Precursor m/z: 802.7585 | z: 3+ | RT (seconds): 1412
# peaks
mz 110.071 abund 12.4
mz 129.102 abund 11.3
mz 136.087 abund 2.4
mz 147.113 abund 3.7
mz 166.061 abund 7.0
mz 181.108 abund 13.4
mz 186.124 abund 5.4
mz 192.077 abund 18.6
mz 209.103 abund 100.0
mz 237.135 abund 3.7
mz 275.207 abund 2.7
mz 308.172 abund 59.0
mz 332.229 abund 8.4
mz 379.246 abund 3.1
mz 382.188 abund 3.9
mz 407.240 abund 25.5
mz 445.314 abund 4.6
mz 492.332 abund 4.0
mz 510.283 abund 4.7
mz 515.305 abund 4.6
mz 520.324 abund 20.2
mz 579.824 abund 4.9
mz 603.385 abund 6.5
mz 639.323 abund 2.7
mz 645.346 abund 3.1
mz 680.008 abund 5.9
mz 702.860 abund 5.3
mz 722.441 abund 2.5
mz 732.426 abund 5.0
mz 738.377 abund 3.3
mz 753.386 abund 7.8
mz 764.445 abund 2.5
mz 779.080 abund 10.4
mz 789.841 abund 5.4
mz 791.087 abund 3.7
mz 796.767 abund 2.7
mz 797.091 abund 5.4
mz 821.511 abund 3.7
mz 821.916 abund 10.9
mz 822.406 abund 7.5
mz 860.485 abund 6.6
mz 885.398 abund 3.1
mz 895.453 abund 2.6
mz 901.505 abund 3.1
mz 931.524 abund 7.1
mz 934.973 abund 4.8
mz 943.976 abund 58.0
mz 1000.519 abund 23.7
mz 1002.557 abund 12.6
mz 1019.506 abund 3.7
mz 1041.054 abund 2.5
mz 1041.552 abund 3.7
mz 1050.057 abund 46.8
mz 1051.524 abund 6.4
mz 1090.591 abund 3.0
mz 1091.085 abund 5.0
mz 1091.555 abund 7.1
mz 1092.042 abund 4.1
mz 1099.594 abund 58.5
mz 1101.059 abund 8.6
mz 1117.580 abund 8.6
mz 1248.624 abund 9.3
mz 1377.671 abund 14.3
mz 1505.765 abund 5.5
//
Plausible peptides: {"AHVVLPFHKEMDAAQESALGKK": "99%"}
Elemental formula: C107H172N30O31S; Calculated mass: 2405.2525 Da; Mass error: +0.5 ppm; Explained intensity: 87%; Bonds covered: 20 of 21; Protein match: Adenylosuccinate synthetase (purA, B2UPQ6); Location: 103-124; Neutral mass: 2405.254 Da; Order taken from the database: S17-A18
Peak assignments:
110.071 Imm-H
129.102 y1-H2O
147.113 y1
181.108 a2
186.124 GK internal
209.103 b2
237.135 HV internal
275.207 y2
308.172 b3
332.229 y3
379.246 a4
382.188 PFH internal
407.240 b4
445.314 y4
492.332 a5
510.283 PFHK internal
515.305 b9^2
520.324 b5
579.824 b10^2
603.385 y6
639.323 PFHKE internal
645.346 b11^2
702.860 b12^2
732.426 y7
738.377 b13^2
753.386 y14^2
764.445 b7
779.080 y21^3
821.916 y15^2
860.485 y8
895.453 y16^2
901.505 b8
931.524 y9
934.973 y17-H2O^2
943.976 y17^2
1000.519 y18^2
1002.557 y10
1041.054 y19-H2O^2
1041.552 y19-H2O^2+i
1050.057 y19^2
1090.591 y20-H2O^2
1091.085 y20-H2O^2+i
1099.594 y20^2
1117.580 y11
1248.624 y12
1377.671 y13
1505.765 y14

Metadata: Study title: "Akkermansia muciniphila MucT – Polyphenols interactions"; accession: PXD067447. Origin (species): Akkermansia muciniphila ATCC BAA-835. Recorded for this sample: strain: MucT (ATCC BAA-835); material: cells; medium: basal medium; treatment: vehicle control; time: 21 h. Proteins were cut into peptides with trypsin. MS2 spectra: HCD, acquired on Orbitrap Exploris 480.